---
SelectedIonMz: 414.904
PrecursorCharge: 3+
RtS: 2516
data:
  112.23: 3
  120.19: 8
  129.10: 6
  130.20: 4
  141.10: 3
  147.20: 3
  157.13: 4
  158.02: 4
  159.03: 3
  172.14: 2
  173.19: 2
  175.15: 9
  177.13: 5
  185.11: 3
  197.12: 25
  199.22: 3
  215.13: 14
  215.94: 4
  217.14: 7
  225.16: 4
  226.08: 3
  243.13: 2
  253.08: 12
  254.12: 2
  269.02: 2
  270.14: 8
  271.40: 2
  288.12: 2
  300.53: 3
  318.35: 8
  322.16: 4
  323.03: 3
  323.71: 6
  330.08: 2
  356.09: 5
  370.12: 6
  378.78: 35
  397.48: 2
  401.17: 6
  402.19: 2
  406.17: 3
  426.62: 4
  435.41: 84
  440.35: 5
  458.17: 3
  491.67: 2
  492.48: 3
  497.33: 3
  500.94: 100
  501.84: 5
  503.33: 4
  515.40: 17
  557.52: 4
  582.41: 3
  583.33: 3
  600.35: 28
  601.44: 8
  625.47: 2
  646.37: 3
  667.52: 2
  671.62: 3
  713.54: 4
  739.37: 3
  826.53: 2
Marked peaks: {"175.15": "y1", "288.12": "y2", "503.33": "y4", "600.35": "y5", "378.78": "y6²⁺", "253.08": "y6³⁺", "435.41": "y7²⁺", "500.94": "y8²⁺", "243.13": "b2", "270.14": "y2-H2O", "225.16": "b2-H2O", "215.13": "a2", "601.44": "y5 iso1"}
Best match: ELMLRPSQLR
Certainty: almost certain
Close rivals: none in contention
Modified residues: none
Formula: C53H95N17O15S
Monoisotopic mass: 1241.6914 Da
Source protein: Alpha/beta hydrolase (KEC54_00270, A0AAX3WH99)
Location: 233-242
Residues whose order the peaks leave open: E1-L2, S7-Q8

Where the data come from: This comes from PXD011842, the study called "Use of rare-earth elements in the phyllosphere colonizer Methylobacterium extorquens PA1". The sample is from Methylorubrum extorquens PA1. Recorded for this sample: strain: PA1; material: bacterial cells; setting: in planta (Arabidopsis thaliana phyllosphere). The proteins had been digested by trypsin. The mass spectrometer used was Orbitrap Fusion, with HCD as the fragmentation method. Low-resolution MS/MS; allow 0.5 m/z on fragment masses.